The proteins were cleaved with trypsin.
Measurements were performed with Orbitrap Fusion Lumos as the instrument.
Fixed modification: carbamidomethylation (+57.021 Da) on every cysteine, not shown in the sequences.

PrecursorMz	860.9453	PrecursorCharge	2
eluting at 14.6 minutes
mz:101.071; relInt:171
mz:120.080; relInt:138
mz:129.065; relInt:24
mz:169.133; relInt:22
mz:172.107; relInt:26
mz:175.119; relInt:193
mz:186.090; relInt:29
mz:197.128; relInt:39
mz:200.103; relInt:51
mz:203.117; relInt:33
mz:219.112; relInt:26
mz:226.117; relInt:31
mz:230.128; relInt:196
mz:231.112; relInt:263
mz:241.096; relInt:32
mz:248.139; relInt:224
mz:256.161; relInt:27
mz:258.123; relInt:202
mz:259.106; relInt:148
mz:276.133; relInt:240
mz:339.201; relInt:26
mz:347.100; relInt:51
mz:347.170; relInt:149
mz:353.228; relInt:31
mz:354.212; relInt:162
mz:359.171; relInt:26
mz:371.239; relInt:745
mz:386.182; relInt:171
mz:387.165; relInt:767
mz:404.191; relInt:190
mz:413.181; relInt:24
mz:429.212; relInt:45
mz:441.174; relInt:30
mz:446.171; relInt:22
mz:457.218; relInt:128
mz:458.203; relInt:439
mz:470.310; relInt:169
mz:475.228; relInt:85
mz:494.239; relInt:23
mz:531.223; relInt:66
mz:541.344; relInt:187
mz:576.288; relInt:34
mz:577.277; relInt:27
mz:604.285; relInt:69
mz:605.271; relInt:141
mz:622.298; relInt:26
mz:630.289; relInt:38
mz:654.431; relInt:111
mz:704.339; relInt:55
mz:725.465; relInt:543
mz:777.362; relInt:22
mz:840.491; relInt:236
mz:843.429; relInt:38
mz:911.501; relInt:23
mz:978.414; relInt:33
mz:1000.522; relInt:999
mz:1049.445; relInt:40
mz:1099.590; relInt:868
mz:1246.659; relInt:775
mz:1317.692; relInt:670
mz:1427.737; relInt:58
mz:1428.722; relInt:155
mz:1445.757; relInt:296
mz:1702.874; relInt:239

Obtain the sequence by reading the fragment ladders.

The precursor ion (m/z 860.9453, charge 2+) has a neutral mass of 1719.876 Da.

Start at 19.018 (water plus a proton) and follow the y series from the C-terminus:
y1 175.119: +156.101 = R
y3 371.239: +196.120 = a gap that may be P + V (this step gives no order)
y4 470.310: +99.071 = V
y5 541.344: +71.034 = A
y6 654.431: +113.087 = L/I
y7 725.465: +71.034 = A
y8 840.491: +115.026 = D
y9 1000.522: +160.031 = C(+57.02)
y10 1099.590: +99.068 = V
y11 1246.659: +147.069 = F
y12 1317.692: +71.033 = A
y13 1445.757: +128.065 = Q
Step from the last y ion to MH+: 275.13 = a gap that may be F + Q, or K + M(+15.99) (this step gives no order)

The b series is read from the N-terminus and starts from a proton (1.007):
b2 276.133: +275.126 = a gap that may be F + Q, or K + M(+15.99) (this step gives no order)
b3 404.191: +128.058 = Q
b4 475.228: +71.037 = A
b5 622.298: +147.070 = F

These steps get as far as [275.126 Da]QAFVCDALAV[196.120 Da]R, leaving the gaps open. L is written for L/I.

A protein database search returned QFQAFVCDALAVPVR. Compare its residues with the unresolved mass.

275.126 Da is QF, whose residues add up to 275.127.
196.120 Da is PV, whose residues add up to 196.121.
Total: 1719.877 Da calculated, 1719.876 Da from the precursor.

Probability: 99%
Interpreted peaks: 101.071: a1, 120.080: imm(F), 169.133: internal-VP-CO, 172.107: internal-QA-CO, 175.119: y1, 197.128: internal-VP, 200.103: internal-QA, 219.112: internal-AF, 248.139: a2, 258.123: b2-H2O, 259.106: b2-NH3, 276.133: b2, 347.100: internal-CDA, 347.170: internal-FQA, 353.228: y3-H2O, 354.212: y3-NH3, 371.239: y3, 386.182: b3-H2O, 387.165: b3-NH3, 404.191: b3, 446.171: internal-VCDA, 457.218: b4-H2O, 458.203: b4-NH3, 470.310: y4, 475.228: b4, 494.239: internal-FQAF, 541.344: y5, 604.285: b5-H2O, 605.271: b5-NH3, 622.298: b5, 654.431: y6, 704.339: b6-NH3, 725.465: y7, 840.491: y8, 978.414: b8-H2O, 1000.522: y9, 1049.445: b9-H2O, 1099.590: y10, 1246.659: y11, 1317.692: y12, 1427.737: y13-H2O, 1428.722: y13-NH3, 1445.757: y13